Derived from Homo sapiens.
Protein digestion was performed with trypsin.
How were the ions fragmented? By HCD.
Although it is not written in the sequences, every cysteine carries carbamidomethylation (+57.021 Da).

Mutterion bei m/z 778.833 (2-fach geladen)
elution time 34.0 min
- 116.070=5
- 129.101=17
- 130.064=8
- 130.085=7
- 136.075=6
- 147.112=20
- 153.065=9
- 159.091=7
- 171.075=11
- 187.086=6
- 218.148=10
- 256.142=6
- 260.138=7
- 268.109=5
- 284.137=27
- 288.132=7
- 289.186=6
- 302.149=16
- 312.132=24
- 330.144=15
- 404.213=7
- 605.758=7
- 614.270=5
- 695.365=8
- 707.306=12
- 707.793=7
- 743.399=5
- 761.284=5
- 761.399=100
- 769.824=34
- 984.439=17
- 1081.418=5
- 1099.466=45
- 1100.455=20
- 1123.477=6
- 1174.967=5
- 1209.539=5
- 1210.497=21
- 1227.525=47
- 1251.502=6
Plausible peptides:
1. [Acetyl]-TWQDCEYKDAAK: 0.99
Modifications: acetylation on the N-terminus | Elemental formula: C67H97N17O24S | Calculated mass: 1555.6613 Da | Matched intensity: 57% | Backbone bonds with an ion: 9 of 11 | From protein: Kininogen-1 (KNG1, P01042) | Position in protein: 90-101
Peaks accounted for:
1227.525 → y10
1099.466 → y9
769.824 → precursor-H2O 2+
312.132 → b2-H2O
1210.497 → y10-NH3
147.112 → y1
984.439 → y8
129.101 → y1-H2O
302.149 → a2
330.144 → b2
707.306 → y11 2+
218.148 → y2
695.365 → y6
605.758 → y10-NH3 2+
159.091 → imm. W
404.213 → y4
130.085 → y1-NH3
289.186 → y3
136.075 → imm. Y
614.270 → y10 2+
116.070 → a1